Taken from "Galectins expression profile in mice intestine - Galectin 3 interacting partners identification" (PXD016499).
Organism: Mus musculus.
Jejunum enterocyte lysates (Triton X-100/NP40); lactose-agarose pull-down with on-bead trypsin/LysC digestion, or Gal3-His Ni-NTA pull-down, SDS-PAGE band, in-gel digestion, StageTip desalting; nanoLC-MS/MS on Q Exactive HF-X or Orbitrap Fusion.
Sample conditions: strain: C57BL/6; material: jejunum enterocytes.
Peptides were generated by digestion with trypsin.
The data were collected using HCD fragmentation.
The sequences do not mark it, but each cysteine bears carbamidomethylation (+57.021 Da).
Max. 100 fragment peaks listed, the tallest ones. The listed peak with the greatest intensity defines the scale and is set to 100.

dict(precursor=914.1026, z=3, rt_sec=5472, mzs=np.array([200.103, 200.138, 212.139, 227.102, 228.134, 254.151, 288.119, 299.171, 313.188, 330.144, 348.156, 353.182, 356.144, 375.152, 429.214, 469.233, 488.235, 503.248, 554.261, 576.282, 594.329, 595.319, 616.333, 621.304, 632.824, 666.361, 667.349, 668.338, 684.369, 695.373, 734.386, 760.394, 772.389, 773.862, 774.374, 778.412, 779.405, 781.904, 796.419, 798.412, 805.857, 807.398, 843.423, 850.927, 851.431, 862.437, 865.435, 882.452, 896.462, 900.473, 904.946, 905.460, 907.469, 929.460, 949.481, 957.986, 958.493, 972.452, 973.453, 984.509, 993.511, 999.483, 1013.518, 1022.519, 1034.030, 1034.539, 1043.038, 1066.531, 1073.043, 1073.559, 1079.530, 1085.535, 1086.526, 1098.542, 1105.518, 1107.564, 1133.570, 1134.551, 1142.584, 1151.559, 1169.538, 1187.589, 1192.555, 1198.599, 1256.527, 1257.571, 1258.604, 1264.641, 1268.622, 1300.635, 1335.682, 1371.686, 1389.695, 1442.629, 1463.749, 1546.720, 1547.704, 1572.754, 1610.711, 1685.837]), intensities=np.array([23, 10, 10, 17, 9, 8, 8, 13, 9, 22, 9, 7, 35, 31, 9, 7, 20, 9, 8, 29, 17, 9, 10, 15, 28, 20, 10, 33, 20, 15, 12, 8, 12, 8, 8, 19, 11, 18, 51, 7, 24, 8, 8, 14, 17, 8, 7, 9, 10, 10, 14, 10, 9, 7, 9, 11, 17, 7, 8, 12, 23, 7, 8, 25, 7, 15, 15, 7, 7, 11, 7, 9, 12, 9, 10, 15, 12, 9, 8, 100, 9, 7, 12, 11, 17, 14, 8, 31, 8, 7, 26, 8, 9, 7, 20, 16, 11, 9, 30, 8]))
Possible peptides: {"QASVGAGIPYSVPAWSCQM(ox)ICGSGLK": 0.90}
PTMs: oxidation on M19; Calculated monoisotopic mass: 2739.2819 Da; Precursor neutral mass: 2739.286 Da
What each peak is: 621.304 is y6; 734.386 is y7; 1256.527 is y11; 1442.629 is y12; 1610.711 is y14; 805.857 is y14 2+; 200.103 is b2; 684.369 is b8; 1546.720 is y14-CH4SO; 773.862 is y14-CH4SO 2+; 1105.518 is y20-NH3 2+; 1169.538 is y22-NH3 2+; 554.261 is b7-NH3; 666.361 is b8-H2O; 667.349 is b8-NH3; 1013.518 is b11-H2O